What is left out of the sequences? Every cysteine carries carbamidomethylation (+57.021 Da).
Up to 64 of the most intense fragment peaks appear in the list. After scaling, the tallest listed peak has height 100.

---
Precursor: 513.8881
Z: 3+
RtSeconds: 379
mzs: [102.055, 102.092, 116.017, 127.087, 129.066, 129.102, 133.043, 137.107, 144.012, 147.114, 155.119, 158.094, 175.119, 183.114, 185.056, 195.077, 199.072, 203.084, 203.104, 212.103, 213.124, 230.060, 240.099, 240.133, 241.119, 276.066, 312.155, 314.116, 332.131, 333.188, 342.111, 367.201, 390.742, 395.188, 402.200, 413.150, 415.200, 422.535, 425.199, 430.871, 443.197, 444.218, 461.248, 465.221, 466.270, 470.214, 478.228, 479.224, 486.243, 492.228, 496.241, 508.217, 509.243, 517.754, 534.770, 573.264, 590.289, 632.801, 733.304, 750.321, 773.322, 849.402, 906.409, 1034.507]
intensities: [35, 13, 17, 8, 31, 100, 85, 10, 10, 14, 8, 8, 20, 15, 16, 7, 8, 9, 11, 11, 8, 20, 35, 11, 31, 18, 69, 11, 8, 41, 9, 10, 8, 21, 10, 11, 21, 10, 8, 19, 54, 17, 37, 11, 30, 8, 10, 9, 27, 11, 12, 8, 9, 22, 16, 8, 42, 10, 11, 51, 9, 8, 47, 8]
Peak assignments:
ion	m/z
y1+	175.119
y3+	333.188
y4+	461.248
y5+	590.289
y6+	750.321
y7++	425.199
y8+	906.409
y9+	1034.507
y9++	517.754
y11++	632.801
b2+	276.066
y1-NH3+	158.094
y4-NH3+	444.218
y5-NH3+	573.264
y9-NH3++	509.243
b7-NH3+	773.322
a1+	133.043
prec-NH3+++	508.217
imm E	102.055
Hits:
1. CDTEKGVCEQGTR (firm)
Modified residues: only the fixed ones | Calculated monoisotopic mass: 1538.6453 Da | Explained intensity: 37% | Bonds covered: 9 of 12 | Residues the ladder does not order: C1-D2, T3-E4, G11-T12

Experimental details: Proteins were subjected to digestion with trypsin. The data come from Orbitrap Exploris 480.